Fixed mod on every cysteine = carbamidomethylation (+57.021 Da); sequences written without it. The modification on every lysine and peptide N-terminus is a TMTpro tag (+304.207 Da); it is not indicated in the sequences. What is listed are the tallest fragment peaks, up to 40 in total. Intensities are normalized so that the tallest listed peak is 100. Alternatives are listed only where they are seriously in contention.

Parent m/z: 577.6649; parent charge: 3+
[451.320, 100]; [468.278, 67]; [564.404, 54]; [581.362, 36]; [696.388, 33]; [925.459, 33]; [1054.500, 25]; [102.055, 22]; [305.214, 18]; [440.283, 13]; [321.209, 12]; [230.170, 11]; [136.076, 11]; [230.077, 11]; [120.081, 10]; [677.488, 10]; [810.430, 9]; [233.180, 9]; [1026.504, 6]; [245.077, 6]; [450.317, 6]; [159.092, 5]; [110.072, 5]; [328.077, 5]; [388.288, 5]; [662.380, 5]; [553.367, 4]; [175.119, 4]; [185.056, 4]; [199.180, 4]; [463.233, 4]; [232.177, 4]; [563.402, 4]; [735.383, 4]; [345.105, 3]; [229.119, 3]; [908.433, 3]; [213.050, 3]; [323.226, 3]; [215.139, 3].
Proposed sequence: YLDNDELLK (prob. 0.99)
Modifications: only the fixed ones | Theoretical neutral mass: 1729.9747 Da | Backbone bonds with an ion: 8 of 8 | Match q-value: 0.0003 | Source protein: E3 ubiquitin-protein ligase ZNF598 (ZNF598, Q86UK7) | Species: Homo sapiens | Observed mass: 1729.973 Da
Fragment ions:
[451.320, 100] y1; [468.278, 67] b1; [564.404, 54] y2; [581.362, 36] b2; [696.388, 33] b3; [925.459, 33] b5; [1054.500, 25] b6; [102.055, 22] imm(E); [305.214, 18] cleaved tag; [440.283, 13] a1; [321.209, 12] ?; [230.170, 11] ?; [136.076, 11] imm(Y); [230.077, 11] int(DN); [120.081, 10] ?; [677.488, 10] y3; [810.430, 9] b4; [233.180, 9] ?; [1026.504, 6] a6; [245.077, 6] int(DE); [450.317, 6] ?; [159.092, 5] ?; [110.072, 5] ?; [328.077, 5] ?; [388.288, 5] ?; [662.380, 5] ?; [553.367, 4] a2; [175.119, 4] ?; [185.056, 4] ?; [199.180, 4] ?; [463.233, 4] ?; [232.177, 4] ?; [563.402, 4] ?; [735.383, 4] ?; [345.105, 3] int(DND); [229.119, 3] int(LD); [908.433, 3] b5-NH3; [213.050, 3] ?; [323.226, 3] ?; [215.139, 3] ?.

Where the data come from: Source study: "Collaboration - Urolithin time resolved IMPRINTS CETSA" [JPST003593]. Source species: Homo sapiens. The sample: strain: HEK293; material: cells; fraction: 8. Digested with trypsin. The mass spectrometer used was Q Exactive, with HCD as the fragmentation method.